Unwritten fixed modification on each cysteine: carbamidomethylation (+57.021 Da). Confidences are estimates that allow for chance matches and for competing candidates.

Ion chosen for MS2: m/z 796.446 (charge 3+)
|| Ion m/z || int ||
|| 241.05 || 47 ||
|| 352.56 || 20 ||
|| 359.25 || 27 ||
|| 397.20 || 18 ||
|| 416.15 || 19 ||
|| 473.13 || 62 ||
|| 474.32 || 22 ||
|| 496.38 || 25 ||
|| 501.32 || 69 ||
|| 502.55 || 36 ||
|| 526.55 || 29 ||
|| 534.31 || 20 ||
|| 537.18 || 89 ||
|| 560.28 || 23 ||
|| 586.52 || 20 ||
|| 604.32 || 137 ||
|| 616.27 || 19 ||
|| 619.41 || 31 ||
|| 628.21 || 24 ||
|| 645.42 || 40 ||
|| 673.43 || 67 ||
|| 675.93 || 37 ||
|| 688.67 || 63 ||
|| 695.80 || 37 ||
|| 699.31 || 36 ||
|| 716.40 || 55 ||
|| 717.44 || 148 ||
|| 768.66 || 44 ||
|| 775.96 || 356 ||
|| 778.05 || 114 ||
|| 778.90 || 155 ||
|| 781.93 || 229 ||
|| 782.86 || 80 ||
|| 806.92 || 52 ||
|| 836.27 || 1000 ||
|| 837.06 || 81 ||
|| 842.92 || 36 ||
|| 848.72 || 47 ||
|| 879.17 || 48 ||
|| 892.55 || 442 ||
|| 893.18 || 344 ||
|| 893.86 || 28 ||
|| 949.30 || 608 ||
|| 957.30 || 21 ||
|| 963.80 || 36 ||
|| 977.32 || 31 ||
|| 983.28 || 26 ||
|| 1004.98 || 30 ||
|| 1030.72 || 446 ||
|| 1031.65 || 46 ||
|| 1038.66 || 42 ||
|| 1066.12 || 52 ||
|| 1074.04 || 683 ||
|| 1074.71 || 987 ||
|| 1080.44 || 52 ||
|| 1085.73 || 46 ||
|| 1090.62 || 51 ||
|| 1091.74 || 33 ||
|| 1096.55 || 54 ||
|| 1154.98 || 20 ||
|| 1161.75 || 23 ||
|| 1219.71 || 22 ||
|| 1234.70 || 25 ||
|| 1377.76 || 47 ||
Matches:
1. (+26.02)-TLSYLLPAIVHINHQPFLER, unlikely
Measured neutral mass: 2386.316 Da
Peak labels: 836.27 y14^2+; 892.55 y15^2+; 949.30 y16^2+; 1030.72 y17^2+; 1074.04 y18^2+; 241.05 b2; 604.32 b5; 717.44 b6; 1234.70 b11; 699.31 b6-H2O; 778.90 y13-NH3^2+ or y13-H2O^2+

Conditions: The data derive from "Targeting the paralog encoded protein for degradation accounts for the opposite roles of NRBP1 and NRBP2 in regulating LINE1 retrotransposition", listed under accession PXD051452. Species sampled: Homo sapiens. Conditions of this sample: strain: MCF-7; material: cells; extract: immunoprecipitate, in-gel trypsin digest. Proteolysis was carried out with trypsin. The fragment scans are low resolution (about ±0.5 m/z).